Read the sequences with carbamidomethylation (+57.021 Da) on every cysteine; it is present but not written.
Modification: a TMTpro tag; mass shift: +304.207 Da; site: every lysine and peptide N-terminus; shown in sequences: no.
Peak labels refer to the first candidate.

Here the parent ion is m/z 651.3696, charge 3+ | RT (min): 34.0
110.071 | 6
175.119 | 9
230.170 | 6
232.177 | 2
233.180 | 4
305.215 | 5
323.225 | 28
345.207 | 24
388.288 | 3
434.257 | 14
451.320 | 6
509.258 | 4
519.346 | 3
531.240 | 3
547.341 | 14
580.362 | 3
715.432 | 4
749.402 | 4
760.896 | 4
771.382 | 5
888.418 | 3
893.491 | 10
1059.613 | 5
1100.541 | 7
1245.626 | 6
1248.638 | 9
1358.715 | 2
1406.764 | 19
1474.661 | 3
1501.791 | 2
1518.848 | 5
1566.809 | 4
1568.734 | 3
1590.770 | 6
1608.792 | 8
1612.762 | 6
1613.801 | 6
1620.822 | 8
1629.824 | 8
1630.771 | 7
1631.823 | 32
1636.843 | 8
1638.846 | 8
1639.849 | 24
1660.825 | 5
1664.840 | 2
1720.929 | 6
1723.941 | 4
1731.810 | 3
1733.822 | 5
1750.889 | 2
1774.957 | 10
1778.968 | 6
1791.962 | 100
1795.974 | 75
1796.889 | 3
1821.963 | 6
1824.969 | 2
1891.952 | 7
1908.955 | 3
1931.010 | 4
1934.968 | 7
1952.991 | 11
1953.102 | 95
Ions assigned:
| m/z | ion |
|---|---|
| 305.215 | tag ion |
| 434.257 | b1 |
| 451.320 | y1 |
| 519.346 | a2 |
| 547.341 | b2 |
| 580.362 | y2 |
| 715.432 | b4 |
| 893.491 | y5 |
| 1059.613 | b7 |
| 1501.791 | b11 |
| 1518.848 | y11 |
Proposed peptide: EIPATSRPSEEK - 90%
Molecular formula: C72[13C]14H144N18[15N]4O28; Theoretical neutral mass: 1951.0872 Da; Intensity explained: 10%; Bond coverage: 6 of 11; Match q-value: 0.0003; From protein: Ataxin-1 (Atxn1, Q63540); Taxon: Rattus norvegicus; Precursor neutral mass: 1951.087 Da

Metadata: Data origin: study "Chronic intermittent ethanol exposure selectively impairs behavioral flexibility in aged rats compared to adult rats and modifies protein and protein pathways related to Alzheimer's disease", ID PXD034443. Sampled organism(s): Rattus norvegicus. Sample details: material: hippocampus; time: aged (70 weeks old at start); tmt mix: ethanol gavage and water gavage rats; fraction: 20. Proteins were proteolysed with trypsin. These spectra were measured on Q Exactive HF.